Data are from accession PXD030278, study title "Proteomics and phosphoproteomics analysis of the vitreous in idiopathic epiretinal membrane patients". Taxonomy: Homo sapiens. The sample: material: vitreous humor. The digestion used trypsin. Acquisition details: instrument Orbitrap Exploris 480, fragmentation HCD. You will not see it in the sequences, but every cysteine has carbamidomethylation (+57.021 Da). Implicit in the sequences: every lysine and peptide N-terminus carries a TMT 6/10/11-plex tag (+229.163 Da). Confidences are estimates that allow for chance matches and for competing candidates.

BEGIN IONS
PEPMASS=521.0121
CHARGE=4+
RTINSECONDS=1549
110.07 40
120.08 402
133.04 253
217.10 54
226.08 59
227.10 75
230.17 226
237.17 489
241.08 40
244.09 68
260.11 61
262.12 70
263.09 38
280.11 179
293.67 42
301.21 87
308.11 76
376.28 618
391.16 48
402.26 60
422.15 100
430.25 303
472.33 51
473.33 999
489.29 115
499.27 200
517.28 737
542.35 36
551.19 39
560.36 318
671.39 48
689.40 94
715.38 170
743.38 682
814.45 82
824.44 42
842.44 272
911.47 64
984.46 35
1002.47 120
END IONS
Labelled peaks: {"y2": 473.33, "b3": 517.28, "b5": 743.38, "y1": 376.28, "y2^2": 237.17, "immonium F": 120.08, "y3": 560.36, "b2": 430.25, "b6": 842.44, "immonium C(cam)": 133.04, "cleaved tag": 230.17, "b3-H2O": 499.27, "int. CF-CO": 280.11, "a5": 715.38, "b7": 1002.47, "a3": 489.29, "int. CFN": 422.15, "y4": 689.40, "b1": 301.21, "a6": 814.45, "int. CF": 308.11, "int. PE": 227.10, "int. FN": 262.12, "int. NE": 244.09, "int. VC": 260.11, "a2": 402.26, "int. NE-H2O": 226.08, "int. FNE": 391.16, "y4-H2O": 671.39, "int. CFNE": 551.19, "y3-H2O": 542.35, "b7-H2O": 984.46}
Peptide: AESPEVCFNEESPK, 99%
PTMs: only the fixed ones; Theoretical neutral mass: 2080.0189 Da; Share of listed intensity explained: 95%; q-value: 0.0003; Source protein: Afamin (AFM, P43652); Observed mass: 2080.019 Da; Order taken from the database: P4-E5, F8-E10